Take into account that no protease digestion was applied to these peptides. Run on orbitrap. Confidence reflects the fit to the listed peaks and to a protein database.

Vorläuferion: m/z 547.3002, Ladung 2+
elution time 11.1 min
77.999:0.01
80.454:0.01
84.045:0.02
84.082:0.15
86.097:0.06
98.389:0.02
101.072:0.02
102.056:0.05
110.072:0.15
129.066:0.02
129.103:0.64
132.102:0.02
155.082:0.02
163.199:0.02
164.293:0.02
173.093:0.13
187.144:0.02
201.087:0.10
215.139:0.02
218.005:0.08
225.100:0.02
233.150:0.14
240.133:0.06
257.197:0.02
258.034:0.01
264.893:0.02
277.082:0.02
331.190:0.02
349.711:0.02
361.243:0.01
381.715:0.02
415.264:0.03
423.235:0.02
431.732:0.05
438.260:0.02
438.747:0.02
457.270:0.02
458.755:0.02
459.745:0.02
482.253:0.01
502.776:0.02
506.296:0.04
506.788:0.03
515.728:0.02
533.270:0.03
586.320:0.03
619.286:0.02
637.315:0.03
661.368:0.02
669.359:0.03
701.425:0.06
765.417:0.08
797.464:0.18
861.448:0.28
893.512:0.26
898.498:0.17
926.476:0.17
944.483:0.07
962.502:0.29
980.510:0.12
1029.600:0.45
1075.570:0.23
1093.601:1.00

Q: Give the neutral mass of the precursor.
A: 1092.586 Da, obtained as 2 × (m/z − 1.00728).

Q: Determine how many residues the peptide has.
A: 9 residues long.

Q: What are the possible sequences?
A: AEKKEM(+15.99)KTI
Certainty: confident

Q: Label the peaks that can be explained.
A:
b8: 962.50
b7: 861.45
y7: 893.51
b8-CH4SO: 898.50
immonium K-NH3: 84.08
y2: 233.15
a2: 173.09
b2: 201.09
y6: 765.42
b8-H2O: 944.48
immonium L/I: 86.10
immonium E: 102.06
b6-CH4SO: 669.36
b5: 586.32
y5: 637.32
y1: 132.10
y7-H2O^2: 438.26
y2-H2O: 215.14
y8-H2O^2: 502.78
b4: 457.27
immonium E-H2O: 84.05
y7-NH3^2: 438.75
y3: 361.24